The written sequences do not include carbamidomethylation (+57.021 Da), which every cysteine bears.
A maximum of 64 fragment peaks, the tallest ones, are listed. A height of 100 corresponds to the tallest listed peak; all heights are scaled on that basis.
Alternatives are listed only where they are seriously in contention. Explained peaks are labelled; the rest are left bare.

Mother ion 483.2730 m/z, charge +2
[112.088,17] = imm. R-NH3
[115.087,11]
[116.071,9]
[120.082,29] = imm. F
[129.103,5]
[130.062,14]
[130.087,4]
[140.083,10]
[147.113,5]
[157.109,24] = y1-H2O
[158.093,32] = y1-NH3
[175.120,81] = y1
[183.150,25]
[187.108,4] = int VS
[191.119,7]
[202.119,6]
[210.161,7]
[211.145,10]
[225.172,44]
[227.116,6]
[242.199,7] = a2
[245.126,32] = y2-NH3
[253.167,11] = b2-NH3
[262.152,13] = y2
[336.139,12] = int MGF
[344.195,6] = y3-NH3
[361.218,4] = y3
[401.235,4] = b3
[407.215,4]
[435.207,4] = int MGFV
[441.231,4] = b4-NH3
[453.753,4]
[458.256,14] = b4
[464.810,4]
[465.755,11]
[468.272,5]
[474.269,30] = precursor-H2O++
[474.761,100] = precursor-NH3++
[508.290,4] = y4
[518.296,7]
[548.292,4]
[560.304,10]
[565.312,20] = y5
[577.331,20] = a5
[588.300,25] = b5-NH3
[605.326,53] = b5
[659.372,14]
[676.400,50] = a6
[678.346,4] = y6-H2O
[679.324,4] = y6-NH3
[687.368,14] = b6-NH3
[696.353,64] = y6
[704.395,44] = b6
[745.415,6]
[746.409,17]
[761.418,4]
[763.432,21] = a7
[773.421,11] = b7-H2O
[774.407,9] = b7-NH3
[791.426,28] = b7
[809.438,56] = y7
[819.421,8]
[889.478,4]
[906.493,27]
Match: RIMGFVSR (very strong)
Modifications: none
Formula: C42H72N14O10S
Monoisotopic mass: 964.5277 Da
Precursor mass error: +3.9 ppm
Bond coverage: 7 of 7
Taxon: Homo sapiens
Order taken from the database: none

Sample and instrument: The sample was taken from Homo sapiens. Peptide fragmentation: HCD.